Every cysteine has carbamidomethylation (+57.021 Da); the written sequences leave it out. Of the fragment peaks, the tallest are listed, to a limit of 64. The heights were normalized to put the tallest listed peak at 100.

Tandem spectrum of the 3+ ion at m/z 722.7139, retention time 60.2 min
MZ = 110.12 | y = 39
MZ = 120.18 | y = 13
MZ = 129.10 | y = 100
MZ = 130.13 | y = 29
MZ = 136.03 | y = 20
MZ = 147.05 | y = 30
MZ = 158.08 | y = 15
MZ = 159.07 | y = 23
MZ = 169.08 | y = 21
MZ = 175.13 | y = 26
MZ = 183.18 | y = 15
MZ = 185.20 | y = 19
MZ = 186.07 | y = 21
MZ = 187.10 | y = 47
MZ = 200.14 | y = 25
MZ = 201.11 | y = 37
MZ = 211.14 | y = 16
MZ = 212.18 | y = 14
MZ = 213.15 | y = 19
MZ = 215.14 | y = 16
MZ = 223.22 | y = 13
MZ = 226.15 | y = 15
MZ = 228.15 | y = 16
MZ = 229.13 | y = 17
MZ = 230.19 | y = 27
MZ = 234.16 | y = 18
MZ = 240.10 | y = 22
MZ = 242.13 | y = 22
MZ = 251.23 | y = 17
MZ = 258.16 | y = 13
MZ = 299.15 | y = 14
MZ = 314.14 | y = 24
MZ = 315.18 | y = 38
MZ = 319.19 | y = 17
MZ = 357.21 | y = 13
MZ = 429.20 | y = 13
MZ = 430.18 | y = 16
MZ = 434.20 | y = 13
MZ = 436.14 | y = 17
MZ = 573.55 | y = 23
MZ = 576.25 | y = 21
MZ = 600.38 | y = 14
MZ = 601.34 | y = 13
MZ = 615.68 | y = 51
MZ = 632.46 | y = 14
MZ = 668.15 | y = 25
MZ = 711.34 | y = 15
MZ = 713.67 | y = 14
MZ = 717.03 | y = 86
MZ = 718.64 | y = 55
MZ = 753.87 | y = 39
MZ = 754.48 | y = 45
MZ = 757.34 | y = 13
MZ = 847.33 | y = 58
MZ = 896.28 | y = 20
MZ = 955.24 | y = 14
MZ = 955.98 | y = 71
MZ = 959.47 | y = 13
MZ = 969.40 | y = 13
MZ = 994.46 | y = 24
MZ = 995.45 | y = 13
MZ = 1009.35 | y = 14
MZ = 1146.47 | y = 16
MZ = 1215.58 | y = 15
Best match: QQGCWATAIRPPTVPVGTAR
Confidence in the match: 0.99
PTMs: only the fixed ones
Molecular formula: C94H152N30O27S
Matched intensity: 41%
Precursor neutral mass: 2165.120 Da
Identified fragments: 175.13 = y1; 600.38 = y6; 994.46 = y10; 576.25 = y11++; 632.46 = y12++; 668.15 = y13++; 718.64 = y14++; 753.87 = y15++; 847.33 = y16++; 955.98 = y18++; 129.10 = b2++; 314.14 = b3; 228.15 = y2-H2O; 240.10 = b2-NH3; 229.13 = a2 or y2-NH3; 717.03 = p-H2O+++; 159.07 = imm(W); 995.45 = y10 iso1

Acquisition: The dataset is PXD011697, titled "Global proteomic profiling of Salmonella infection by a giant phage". The sample comes from Salmonella phage SPN3US. Recorded for this sample: material: cells; medium: M9CA medium with glucose. Proteins were digested with trypsin. Acquisition instrument: Orbitrap Fusion Lumos. The fragment scans are low resolution (about ±0.5 m/z).